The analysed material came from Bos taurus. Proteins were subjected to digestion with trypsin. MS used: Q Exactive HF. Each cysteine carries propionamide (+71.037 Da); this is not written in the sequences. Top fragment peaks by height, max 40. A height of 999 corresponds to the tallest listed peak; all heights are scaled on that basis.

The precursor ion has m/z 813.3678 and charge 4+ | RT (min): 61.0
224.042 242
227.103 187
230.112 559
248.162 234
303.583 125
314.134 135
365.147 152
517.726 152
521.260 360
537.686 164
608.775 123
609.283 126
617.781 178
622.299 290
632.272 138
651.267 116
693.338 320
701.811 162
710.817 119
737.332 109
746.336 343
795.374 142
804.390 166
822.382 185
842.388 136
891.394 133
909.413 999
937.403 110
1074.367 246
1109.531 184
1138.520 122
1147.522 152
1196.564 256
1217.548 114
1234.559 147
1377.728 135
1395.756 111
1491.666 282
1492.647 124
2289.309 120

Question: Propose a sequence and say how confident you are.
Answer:
1. EHEHVVECISWAPESSYSSISEATGSETK	99%

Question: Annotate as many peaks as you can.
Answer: y2 = 248.162, y5 = 521.260, y6 = 622.299, y7 = 693.338, y8 = 822.382, y9 = 909.413, y11 = 1109.531, y12 = 1196.564, b5 = 632.272, b8++ = 517.726, b9 = 1147.522, b10 = 1234.559, b10++ = 617.781, b11++ = 710.817, b12 = 1491.666, b12++ = 746.336, y9-H2O = 891.394, b7-H2O = 842.388, b10-H2O++ = 608.775, b11-H2O++ = 701.811, b12-H2O++ = 737.332, b16-H2O++ = 937.403, internal PE = 227.103, internal ATG = 230.112, internal PES = 314.134

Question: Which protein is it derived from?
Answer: Platelet-activating factor acetylhydrolase IB subunit beta (PAFAH1B1, P43033), residues 274 to 302.

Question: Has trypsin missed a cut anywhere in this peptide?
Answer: Missed cleavages: none.